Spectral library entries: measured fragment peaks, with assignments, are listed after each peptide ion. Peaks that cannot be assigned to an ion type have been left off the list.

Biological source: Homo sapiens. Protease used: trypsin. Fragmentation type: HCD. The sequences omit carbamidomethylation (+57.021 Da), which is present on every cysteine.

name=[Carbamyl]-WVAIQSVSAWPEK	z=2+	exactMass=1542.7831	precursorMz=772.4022
#m/e;Rel. Int.;Annotation
101.071;67;imm Q
129.102;159;y1-H2O
130.086;98;y1-NH3
147.113;226;y1
159.091;212;imm W
171.113;103;int. VA
199.107;71;int. PE-CO
202.098;86;a1
227.102;159;int. PE
230.092;703;b1
242.150;75;int. IQ
329.160;919;b2
373.208;999;y3
400.197;944;b3
513.284;301;b4
559.288;259;y4
630.321;74;y5
710.362;104;b6-H2O
717.356;204;y6
809.429;100;b7-H2O
816.426;113;y7
903.457;252;y8
1014.487;124;y9-NH3
1031.515;241;y9
1144.601;156;y10
1215.636;192;y11
END
Match confidence: near certain

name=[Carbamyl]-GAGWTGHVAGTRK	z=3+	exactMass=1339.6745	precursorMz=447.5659
#m/e;Rel. Int.;Annotation
101.035;545;b1
101.071;522;int. AG-CO
110.072;435;imm H
129.066;281;int. AG
129.102;709;y1-H2O
130.086;116;y1-NH3
144.077;122;a2
147.113;155;y1
159.092;718;imm W
171.113;161;int. VA
172.072;413;b2
195.088;167;int. GH
216.114;246;int. GW-CO
229.093;171;b3
237.135;168;int. HV
244.108;257;int. GW
296.135;274;int. TGH
384.728;317;y7++
413.239;281;y8++
454.757;98;y9-H2O++
461.284;288;y4
463.762;768;y9++
532.321;877;y5
548.290;95;y10-NH3++
556.801;247;y10++
576.309;126;y11-H2O++
585.313;999;y11++
620.833;157;y12++
631.389;533;y6
768.451;121;y7
825.467;236;y8
926.520;154;y9
END
Match confidence: near certain

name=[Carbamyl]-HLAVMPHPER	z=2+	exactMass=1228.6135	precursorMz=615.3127
#m/e;Rel. Int.;Annotation
153.077;409;a1
158.093;82;y1-NH3
175.119;520;y1
181.072;666;b1
235.119;68;int. PH
266.161;72;a2
294.157;394;b2
365.194;302;b3
384.188;171;y3-NH3
401.214;230;y3
464.262;152;b4
538.273;81;y4
618.298;70;y5-NH3
635.327;761;y5
766.368;436;y6
865.436;512;y7
936.473;999;y8
1049.557;537;y9
END
Match confidence: near certain

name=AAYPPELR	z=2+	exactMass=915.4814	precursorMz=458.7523
#m/e;Rel. Int.;Annotation
115.088;57;a2
136.077;999;imm Y
143.083;50;b2
175.121;115;y1
227.105;23;int. PE
233.131;149;int. YP-CO
257.655;95;y4++
261.126;100;int. YP
271.180;49;y2-NH3
288.205;387;y2
306.147;18;b3
306.182;489;y5++
324.158;21;int. PPE
340.187;17;int. PEL
417.250;47;y3
497.276;16;y4-NH3
514.303;746;y4
593.345;25;y5-H2O
594.334;23;y5-NH3
611.357;799;y5
774.425;60;y6
END
Match confidence: near certain

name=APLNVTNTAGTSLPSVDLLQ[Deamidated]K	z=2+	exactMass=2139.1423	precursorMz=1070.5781
#m/e;Rel. Int.;Annotation
169.097;99;b2
183.148;96;int. PL-CO
211.143;93;int. PL
228.133;83;int. LN
282.180;139;b3
325.187;168;int. PLN
396.222;171;b4
424.255;167;int. PLNV
467.298;202;a5
495.293;451;b5
502.324;114;y4
578.328;149;b6-H2O
596.339;119;b6
617.352;205;y5
811.447;124;b8
865.458;142;b9-NH3
882.494;118;y8-H2O
883.464;155;y8-NH3
900.506;999;y8
1061.565;168;parent-H2O++
1100.638;200;y10
1223.638;383;b13-NH3
1240.673;202;b13
1258.689;520;y12
1329.729;439;y13
1430.788;142;y14
1544.828;437;y15
1645.874;481;y16
END
Match confidence: near certain

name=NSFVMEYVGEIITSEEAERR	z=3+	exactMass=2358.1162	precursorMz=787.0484
#m/e;Rel. Int.;Annotation
120.081;894;imm F
136.076;24;imm Y
174.088;184;a2
175.119;173;y1
184.072;29;b2-H2O
202.083;276;b2
207.114;97;int. SF-CO
219.150;105;int. FV-CO
235.109;66;int. SF
247.145;29;int. FV
261.091;93;int. ME
313.210;60;y2-H2O
321.157;77;a3
331.142;288;b3-H2O
331.221;182;y2
332.124;247;b3-NH3
349.152;999;b3
424.156;61;int. MEY
430.207;28;b4-H2O
448.220;104;b4
523.225;32;int. VMEY
531.303;119;y4
602.323;87;y10++
660.344;62;y5
695.355;247;y12++
744.885;209;y13++
826.421;528;y14++
881.939;116;y15-H2O++
890.945;393;y15++
956.464;975;y16++
960.446;79;y8-NH3
977.474;24;y8
1006.000;687;y17++
1079.540;206;y18++
1080.033;300;y18++ isotope
1186.609;31;y10-NH3
1372.687;78;y12-NH3
END
Match confidence: near certain